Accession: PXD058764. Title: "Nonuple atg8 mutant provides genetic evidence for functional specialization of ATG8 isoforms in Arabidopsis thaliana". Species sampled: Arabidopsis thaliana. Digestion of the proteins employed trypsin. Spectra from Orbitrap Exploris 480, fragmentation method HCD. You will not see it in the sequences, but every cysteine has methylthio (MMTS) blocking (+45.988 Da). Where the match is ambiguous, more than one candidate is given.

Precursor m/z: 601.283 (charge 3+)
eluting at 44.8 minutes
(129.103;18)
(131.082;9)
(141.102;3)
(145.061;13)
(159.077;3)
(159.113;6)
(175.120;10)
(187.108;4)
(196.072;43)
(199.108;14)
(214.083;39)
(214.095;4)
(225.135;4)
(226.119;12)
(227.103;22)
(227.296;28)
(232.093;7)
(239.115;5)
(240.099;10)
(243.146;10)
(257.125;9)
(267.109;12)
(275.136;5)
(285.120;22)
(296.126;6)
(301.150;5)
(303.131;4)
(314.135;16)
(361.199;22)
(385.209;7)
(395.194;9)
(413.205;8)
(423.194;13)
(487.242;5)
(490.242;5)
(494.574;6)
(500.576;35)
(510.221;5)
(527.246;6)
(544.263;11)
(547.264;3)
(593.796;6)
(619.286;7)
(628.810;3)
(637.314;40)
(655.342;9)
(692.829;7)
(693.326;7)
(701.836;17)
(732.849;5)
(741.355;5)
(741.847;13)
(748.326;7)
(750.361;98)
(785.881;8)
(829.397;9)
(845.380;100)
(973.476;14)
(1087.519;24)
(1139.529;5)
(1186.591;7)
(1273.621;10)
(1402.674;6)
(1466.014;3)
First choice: GSSAPESVNKPEEEWR, confident
Modifications: none | Calculated mass: 1800.8279 Da | Share of listed intensity explained: 74% | Cleavages seen: 14 of 15 | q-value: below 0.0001
Assignments:
(129.103;18) <n/a>
(131.082;9) <internal SA-CO>
(141.102;3) <n/a>
(145.061;13) <b2>
(159.077;3) <internal SA>
(159.113;6) <internal SV-CO>
(175.120;10) <y1>
(187.108;4) <internal SV>
(196.072;43) <n/a>
(199.108;14) <internal PE-CO>
(214.083;39) <b3-H2O>
(214.095;4) <n/a>
(225.135;4) <n/a>
(226.119;12) <n/a>
(227.103;22) <internal PE>
(227.296;28) <n/a>
(232.093;7) <b3>
(239.115;5) <n/a>
(240.099;10) <n/a>
(243.146;10) <internal NK>
(257.125;9) <n/a>
(267.109;12) <n/a>
(275.136;5) <a4>
(285.120;22) <b4-H2O>
(296.126;6) <internal PES-H2O>
(301.150;5) <internal SVN>
(303.131;4) <b4>
(314.135;16) <internal PES>
(361.199;22) <y2>
(385.209;7) <n/a>
(395.194;9) <n/a>
(413.205;8) <internal PESV>
(423.194;13) <y6++>
(487.242;5) <y7++>
(490.242;5) <y3>
(494.574;6) <n/a>
(500.576;35) <n/a>
(510.221;5) <n/a>
(527.246;6) <internal PESVN>
(544.263;11) <y8++>
(547.264;3) <n/a>
(593.796;6) <y9++>
(619.286;7) <y4>
(628.810;3) <n/a>
(637.314;40) <y10++>
(655.342;9) <internal PESVNK>
(692.829;7) <y11-H2O++>
(693.326;7) <y11-NH3++>
(701.836;17) <y11++>
(732.849;5) <n/a>
(741.355;5) <y12-H2O++>
(741.847;13) <y12-NH3++>
(748.326;7) <y5>
(750.361;98) <y12++>
(785.881;8) <y13++>
(829.397;9) <y14++>
(845.380;100) <y6>
(973.476;14) <y7>
(1087.519;24) <y8>
(1139.529;5) <n/a>
(1186.591;7) <y9>
(1273.621;10) <y10>
(1402.674;6) <y11>
(1466.014;3) <n/a>